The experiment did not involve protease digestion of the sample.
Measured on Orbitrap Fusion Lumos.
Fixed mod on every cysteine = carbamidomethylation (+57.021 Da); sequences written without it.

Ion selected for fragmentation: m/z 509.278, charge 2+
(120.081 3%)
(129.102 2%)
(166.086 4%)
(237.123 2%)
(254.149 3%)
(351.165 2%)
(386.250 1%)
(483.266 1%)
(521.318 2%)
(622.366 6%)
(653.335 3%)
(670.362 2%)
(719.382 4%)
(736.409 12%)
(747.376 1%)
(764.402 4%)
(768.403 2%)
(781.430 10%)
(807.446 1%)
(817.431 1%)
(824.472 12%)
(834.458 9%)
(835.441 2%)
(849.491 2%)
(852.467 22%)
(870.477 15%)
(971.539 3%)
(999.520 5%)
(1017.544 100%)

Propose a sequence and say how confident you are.
(-17.03)-QGINTRKAF - 0.99

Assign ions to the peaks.
120.081 imm F
166.086 y1+
237.123 y2+
254.149 a3+
386.250 int(TRK)
521.318 y4+
622.366 y5+
653.335 b6+
719.382 y6-NH3+
736.409 y6+
764.402 b7-NH3+
781.430 b7+
824.472 a8+
834.458 b8-H2O+
835.441 b8-NH3+
849.491 y7+
852.467 b8+
1017.544 precursor+

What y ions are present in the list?
y1, y2, y4, y5, y6 and y7.